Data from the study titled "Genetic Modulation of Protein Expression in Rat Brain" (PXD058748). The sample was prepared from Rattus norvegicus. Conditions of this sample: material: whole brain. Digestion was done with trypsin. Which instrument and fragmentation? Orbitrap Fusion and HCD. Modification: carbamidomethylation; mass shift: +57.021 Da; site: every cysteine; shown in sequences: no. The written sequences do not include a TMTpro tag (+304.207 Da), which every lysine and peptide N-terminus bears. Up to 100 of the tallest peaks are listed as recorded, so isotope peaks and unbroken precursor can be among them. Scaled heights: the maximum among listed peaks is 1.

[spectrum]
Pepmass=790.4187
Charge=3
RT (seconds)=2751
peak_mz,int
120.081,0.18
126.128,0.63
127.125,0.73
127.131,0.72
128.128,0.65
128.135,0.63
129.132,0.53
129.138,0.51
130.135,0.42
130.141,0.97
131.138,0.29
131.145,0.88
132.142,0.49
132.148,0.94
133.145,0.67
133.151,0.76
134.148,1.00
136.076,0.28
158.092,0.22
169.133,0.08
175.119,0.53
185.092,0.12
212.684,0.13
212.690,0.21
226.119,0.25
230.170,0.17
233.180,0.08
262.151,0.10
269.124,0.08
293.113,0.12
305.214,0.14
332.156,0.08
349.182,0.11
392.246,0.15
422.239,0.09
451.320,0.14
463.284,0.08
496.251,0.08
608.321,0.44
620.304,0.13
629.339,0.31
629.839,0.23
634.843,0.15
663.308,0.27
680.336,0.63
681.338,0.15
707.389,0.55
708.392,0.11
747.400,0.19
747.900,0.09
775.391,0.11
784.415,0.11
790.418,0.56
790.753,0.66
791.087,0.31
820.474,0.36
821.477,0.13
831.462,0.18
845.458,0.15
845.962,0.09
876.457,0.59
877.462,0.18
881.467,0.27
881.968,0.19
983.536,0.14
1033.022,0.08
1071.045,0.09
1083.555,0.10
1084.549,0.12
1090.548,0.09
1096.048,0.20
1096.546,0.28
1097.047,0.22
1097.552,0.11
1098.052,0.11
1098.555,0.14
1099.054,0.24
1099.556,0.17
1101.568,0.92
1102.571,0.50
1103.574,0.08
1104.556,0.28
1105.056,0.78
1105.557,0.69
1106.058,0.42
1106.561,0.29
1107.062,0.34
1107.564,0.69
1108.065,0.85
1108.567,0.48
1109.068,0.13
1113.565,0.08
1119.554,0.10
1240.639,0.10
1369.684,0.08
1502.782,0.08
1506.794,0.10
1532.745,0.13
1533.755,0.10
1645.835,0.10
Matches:
- SSEVLYERPQPVPSFSSR | secure, 99%
PTMs: only the fixed ones
Chemical formula: C99[13C]7H166N26[15N]2O33
Explained intensity: 73%
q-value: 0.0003
From protein: Coiled-coil domain containing 120 (Ccdc120, A0ABK0L0U5)
Protein's organism: Rattus norvegicus
Neutral mass: 2368.234 Da
Explained peaks: 120.08 immonium F; 126.13 reporter; 127.13 reporter; 127.13 reporter; 128.13 reporter; 128.14 reporter; 129.13 reporter; 129.14 reporter; 130.14 reporter; 130.14 reporter; 131.14 reporter; 131.15 reporter; 132.14 reporter; 132.15 reporter; 133.15 reporter; 133.15 reporter; 134.15 reporter; 136.08 immonium Y; 158.09 y1-NH3; 175.12 y1; 185.09 int(PS); 226.12 int(PQ); 262.15 y2; 293.11 int(YE); 305.21 whole tag; 332.16 y3-NH3; 349.18 y3; 392.25 b1; 422.24 int(PQPV); 496.25 y4; 608.32 b3; 629.34 y11^2; 629.84 y11^2+i; 634.84 b8^2; 663.31 y6-NH3; 680.34 y6; 681.34 y6+i; 707.39 b4; 708.39 b4+i; 747.40 b10^2; 747.90 b10^2+i; 775.39 y13^2; 784.42 precursor-H2O^3; 790.42 precursor^3; 790.75 precursor^3+i; 791.09 precursor^3+2i; 820.47 b5; 821.48 b5+i; 845.46 b12^2; 845.96 b12^2+i; 876.46 y8; 877.46 y8+i; 881.47 y15^2; 881.97 y15^2+i; 983.54 b6; 1083.56 y10-H2O; 1084.55 y10-NH3; 1101.57 y10; 1102.57 y10+i; 1103.57 y10+2i; 1240.64 y11-NH3; 1369.68 y12-NH3; 1532.75 y13-NH3; 1533.76 y13-NH3+i; 1645.84 y14-NH3